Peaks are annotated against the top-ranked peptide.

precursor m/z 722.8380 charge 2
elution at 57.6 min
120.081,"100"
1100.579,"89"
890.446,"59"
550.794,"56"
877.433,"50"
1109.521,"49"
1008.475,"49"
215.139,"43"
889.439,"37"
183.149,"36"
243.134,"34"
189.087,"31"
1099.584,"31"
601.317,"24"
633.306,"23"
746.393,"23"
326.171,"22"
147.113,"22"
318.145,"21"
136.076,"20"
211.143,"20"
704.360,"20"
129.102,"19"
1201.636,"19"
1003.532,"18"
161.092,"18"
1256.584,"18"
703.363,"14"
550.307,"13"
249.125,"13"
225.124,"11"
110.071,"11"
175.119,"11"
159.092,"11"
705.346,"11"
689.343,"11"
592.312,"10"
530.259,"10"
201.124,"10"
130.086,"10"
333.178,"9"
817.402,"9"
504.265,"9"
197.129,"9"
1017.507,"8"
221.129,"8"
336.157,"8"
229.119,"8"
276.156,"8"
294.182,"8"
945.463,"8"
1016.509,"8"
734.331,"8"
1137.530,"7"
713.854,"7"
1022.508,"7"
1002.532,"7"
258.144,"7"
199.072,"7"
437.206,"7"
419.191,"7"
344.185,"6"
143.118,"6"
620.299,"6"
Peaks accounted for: y1 147.113, y2 276.156, y4 504.265, y5 633.306, y6 746.393, y7 877.433, y8 1008.475, y9 1109.521, y10 1256.584, b2 189.087, b3 336.157, b4 437.206, y1-H2O 129.102, y1-NH3 130.086, y2-H2O 258.144, b3-H2O 318.145, b4-H2O 419.191, a2 161.092, imm F 120.081
Sequences that fit:
1. TSFTMMIEEVEK, 99%
Modifications: none | Calculated monoisotopic mass: 1443.6626 Da | Mass error: -0.8 ppm | Intensity explained: 37% | Cleavages seen: 9 of 11 | Measured neutral mass: 1443.661 Da
Likely co-fragmented peptide: ELTPIWEQLGEK (2+), giving b2 243.134, y3 333.178, b3 344.185, y6 703.363, y7 889.439, y8 1002.532, y9 1099.584

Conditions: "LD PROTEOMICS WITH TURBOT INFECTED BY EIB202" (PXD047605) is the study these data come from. The material is from Scophthalmus maximus. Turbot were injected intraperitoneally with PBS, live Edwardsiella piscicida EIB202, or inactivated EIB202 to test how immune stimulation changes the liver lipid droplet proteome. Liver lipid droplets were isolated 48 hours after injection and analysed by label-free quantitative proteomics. Sample conditions: material: liver lipid droplets; time: 48 hours post-injection; treatment: PBS injection (control). The protease here was trypsin. Spectra were recorded on Q Exactive HF using HCD fragmentation.